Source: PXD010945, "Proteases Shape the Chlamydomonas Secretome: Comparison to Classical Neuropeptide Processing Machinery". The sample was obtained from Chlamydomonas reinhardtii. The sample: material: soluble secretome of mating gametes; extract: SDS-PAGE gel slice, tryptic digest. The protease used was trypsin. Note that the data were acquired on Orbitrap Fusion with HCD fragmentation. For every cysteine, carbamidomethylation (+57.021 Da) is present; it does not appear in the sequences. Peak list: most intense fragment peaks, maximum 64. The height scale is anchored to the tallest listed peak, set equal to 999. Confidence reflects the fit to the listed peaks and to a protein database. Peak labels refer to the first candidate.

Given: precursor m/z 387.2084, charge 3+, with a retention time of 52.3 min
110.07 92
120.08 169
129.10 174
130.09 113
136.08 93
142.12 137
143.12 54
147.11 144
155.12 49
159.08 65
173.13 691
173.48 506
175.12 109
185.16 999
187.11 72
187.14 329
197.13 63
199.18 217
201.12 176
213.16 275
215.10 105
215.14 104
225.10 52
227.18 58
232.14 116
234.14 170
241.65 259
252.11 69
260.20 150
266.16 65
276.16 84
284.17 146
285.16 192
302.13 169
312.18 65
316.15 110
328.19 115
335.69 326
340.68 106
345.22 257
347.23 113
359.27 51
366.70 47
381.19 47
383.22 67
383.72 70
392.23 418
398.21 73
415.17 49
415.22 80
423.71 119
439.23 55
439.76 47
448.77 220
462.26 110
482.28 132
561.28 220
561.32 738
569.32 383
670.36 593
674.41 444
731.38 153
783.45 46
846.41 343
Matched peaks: 846.41 y7; 187.14 a2; 561.28 y4; 129.10 y1-H2O; 731.38 y6; 284.17 y2; 147.11 y1; 423.71 y7++; 130.09 y1-NH3; 215.14 b2; 136.08 immonium Y; 110.07 immonium H; 398.21 y3; 266.16 y2-H2O; 197.13 b2-H2O; 381.19 y3-NH3
Peptide matches:
- ITVDGIYNHK	0.99
Mods: none | Molecular formula: C52H82N14O16 | Monoisotopic mass: 1158.6033 Da | Error: +0.0 ppm | Intensity explained: 19% | Protein's organism: Chlamydomonas reinhardtii | Neutral mass: 1158.603 Da | Stretches of unproven order: I1-T2, G5-I6